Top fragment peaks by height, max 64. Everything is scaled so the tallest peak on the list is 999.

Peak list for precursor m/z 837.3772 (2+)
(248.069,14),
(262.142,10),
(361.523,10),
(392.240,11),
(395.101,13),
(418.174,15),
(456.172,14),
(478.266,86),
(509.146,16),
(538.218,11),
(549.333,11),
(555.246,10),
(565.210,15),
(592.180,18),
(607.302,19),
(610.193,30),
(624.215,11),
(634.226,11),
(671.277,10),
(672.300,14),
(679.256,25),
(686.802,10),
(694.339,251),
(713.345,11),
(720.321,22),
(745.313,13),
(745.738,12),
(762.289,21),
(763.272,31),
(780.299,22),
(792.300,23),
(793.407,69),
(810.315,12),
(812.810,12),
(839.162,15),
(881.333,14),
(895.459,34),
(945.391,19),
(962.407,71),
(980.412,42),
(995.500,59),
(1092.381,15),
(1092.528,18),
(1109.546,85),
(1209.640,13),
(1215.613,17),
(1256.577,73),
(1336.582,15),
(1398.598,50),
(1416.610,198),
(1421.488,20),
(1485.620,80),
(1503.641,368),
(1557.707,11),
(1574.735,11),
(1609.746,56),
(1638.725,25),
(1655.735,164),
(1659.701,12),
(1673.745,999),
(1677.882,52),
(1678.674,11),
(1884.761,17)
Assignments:
  1673.745 parent
  1503.641 y13
  694.339 y6
  1416.610 y12
  478.266 y4
  1109.546 y10
  1485.620 y13-H2O
  1256.577 y11
  962.407 b9-H2O
  793.407 y7
  995.500 y9
  1398.598 y12-H2O
  980.412 b9
  763.272 b7-NH3
  679.256 b6
  780.299 b7
  762.289 b7-H2O
  607.302 y5
  1092.528 y10-NH3
  509.146 int(SC(+57.02)M(+15.99)N)
  418.174 b4
  565.210 b5
  248.069 int(SC(+57.02))
  395.101 int(SC(+57.02)M(+15.99))
Sequence: GISC(+57.02)M(+15.99)NTTVSESPFK, confident
Modifications: carbamidomethylation on C4 and oxidation on M5
Elemental formula: C69H112N18O26S2
Share of listed intensity explained: 77%
Backbone bonds with an ion: 10 of 14
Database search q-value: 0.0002
From protein: Inorganic pyrophosphatase (Ppa1, Q9D819)
Location: 239-253
Observed mass: 1672.740 Da
Order not fixed by the main ion series: G1-I2, S12-K15

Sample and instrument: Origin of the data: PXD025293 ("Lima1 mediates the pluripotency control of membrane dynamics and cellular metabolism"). The biological material was derived from Mus musculus. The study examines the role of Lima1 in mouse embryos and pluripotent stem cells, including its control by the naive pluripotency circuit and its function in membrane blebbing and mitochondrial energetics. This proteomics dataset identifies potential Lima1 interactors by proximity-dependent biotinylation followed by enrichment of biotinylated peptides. The digesting enzyme was trypsin. For these measurements the instrument was timsTOF Pro. The peak lists were processed by MaxQuant, which moves fragments of known charge to their 1+ m/z.